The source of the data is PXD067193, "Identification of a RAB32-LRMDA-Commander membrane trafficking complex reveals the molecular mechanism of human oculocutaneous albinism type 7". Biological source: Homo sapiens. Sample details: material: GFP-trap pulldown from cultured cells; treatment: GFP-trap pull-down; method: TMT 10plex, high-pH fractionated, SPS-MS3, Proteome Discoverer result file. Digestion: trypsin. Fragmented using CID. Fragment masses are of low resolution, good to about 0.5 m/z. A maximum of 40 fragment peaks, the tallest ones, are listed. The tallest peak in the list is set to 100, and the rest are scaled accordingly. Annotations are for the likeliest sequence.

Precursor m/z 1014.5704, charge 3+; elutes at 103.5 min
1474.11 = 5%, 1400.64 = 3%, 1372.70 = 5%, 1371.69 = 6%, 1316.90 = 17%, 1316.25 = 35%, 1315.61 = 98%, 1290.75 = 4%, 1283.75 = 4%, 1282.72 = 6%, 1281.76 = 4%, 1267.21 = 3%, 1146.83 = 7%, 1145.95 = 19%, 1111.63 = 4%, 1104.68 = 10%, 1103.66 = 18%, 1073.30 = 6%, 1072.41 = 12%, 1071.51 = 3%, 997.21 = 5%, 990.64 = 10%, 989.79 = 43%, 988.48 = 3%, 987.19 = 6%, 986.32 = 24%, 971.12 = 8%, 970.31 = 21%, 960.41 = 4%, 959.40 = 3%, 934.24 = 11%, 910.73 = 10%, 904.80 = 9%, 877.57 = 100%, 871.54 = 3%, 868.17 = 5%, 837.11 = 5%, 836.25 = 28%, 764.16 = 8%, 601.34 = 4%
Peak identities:
- y8, 1103.66
- y11 2+, 836.25
- y12 2+, 904.80
- y13 2+, 986.32
- y15 2+, 1072.41
- y16 2+, 1145.95
- y16 3+, 764.16
- y19 2+, 1315.61
- y19 3+, 877.57
- y21 2+, 1400.64
- y21 3+, 934.24
- b10, 1071.51
- b12, 1371.69
- b15 2+, 970.31
- y7-H2O, 988.48
- y8 iso1, 1104.68
- b12 iso1, 1372.70
Likeliest peptide: LEAVPLEFGDYHPLK[+229.1629]PITVTESK[+229.1629]
Est. probability: 90%
PTMs: a TMT 6/10/11-plex tag on K15 and a TMT 6/10/11-plex tag on K23 | Calculated monoisotopic mass: 3040.6891 Da | Precursor error: +0.1 ppm | From protein: VPS35 endosomal protein-sorting factor-like (VPS35L, Q7Z3J2) | Organism: Homo sapiens | Precursor neutral mass: 3040.689 Da